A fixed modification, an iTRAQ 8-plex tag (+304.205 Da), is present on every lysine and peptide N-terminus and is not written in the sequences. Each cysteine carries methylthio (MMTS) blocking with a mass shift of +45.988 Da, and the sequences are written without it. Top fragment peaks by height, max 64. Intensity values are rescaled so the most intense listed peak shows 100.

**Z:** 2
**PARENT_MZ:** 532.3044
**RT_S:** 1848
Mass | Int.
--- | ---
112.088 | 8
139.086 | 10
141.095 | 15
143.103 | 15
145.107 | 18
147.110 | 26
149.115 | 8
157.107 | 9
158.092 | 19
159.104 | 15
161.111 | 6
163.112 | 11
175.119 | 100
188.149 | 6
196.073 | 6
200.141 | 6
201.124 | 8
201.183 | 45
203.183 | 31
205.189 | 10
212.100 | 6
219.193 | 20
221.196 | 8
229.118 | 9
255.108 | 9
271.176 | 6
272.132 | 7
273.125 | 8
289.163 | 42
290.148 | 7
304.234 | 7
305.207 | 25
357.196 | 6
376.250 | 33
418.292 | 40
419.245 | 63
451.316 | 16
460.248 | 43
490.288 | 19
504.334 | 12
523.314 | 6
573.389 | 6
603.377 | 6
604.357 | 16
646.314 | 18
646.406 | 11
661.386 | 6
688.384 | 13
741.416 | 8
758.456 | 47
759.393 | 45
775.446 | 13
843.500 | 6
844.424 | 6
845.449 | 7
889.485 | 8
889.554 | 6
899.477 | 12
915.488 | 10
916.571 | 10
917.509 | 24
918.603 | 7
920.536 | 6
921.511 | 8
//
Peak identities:
- y1+ +R, 175.119
- y2+ +D, 290.148
- y4+ +GL, 460.248
- b1+ +A, 376.250
- b3+ +ID, 604.357
- b4+ +G, 661.386
- b6+ +LD, 889.485
- y1-H2O+, 157.107
- y1-NH3+, 158.092
- y2-H2O+, 272.132
- y2-NH3+, 273.125
- imm R-NH3, 112.088
Best match: AIDGLDR
Confidence in the match: strong, 95%
Not ruled out: n/a
PTMs: only the fixed ones
Molecular formula: C38[13C]7H78N13[15N]O15
Precursor error: -3.2 ppm
Share of listed intensity explained: 25%
Bond coverage: 5 of 6
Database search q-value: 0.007
Protein: Aldo-keto reductase family 1 member C3 (AKR1C3, P42330)
Species: Homo sapiens
Measured neutral mass: 1062.594 Da

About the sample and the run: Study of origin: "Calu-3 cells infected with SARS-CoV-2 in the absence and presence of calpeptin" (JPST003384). This sample is of Homo sapiens origin. The study examines how the proteome of the human lung adenocarcinoma cell line Calu-3 changes on SARS-CoV-2 infection. Infection was done with and without calpeptin, a cysteine protease inhibitor that acts on the viral protease Mpro and on host cathepsin L and calpain. Each sample was fractionated, apparently by cation exchange, and the fractions were analysed by LC-MS/MS. Cell lysate proteins digested and fractionated (apparently cation exchange, CEX fractions); 85 min LC gradient on a TripleTOF 5600. Sample details: strain: Calu-3; material: cells. Enzymatic digestion was performed using trypsin. The instrument was TripleTOF 5600.